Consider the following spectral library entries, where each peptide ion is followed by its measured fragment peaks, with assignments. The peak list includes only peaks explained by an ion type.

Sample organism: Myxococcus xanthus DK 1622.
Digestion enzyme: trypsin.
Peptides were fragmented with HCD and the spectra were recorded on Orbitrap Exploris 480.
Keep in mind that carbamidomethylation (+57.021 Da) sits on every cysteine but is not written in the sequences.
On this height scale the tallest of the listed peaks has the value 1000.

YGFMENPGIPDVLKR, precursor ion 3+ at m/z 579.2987
727.4484: 1000 <y(6)+>
364.2274: 442 <y(6)++>
994.6046: 183 <y(9)+>
497.8079: 158 <y(9)++>
515.3707: 130 <y(4)+>
896.3547: 122 <b(8)+>
742.2830: 104 <b(6)+>
268.1661: 96 <internal PGI>
312.1563: 83 <internal PDV>
879.3296: 80 <b(8)-NH3+>
368.1612: 76 <b(3)+>
786.9150: 70 <y(14)++>
684.8743: 61 <y(12)++>
897.5579: 53 <y(8)+>
758.4128: 51 <y(13)++>
554.8314: 45 <y(10)++>
840.5244: 45 <y(7)+>
375.1334: 44 <internal MEN>
725.2599: 42 <b(6)-NH3+>
416.2988: 39 <y(3)+>
1108.6627: 34 <y(10)+>
Certainty: very high, 98%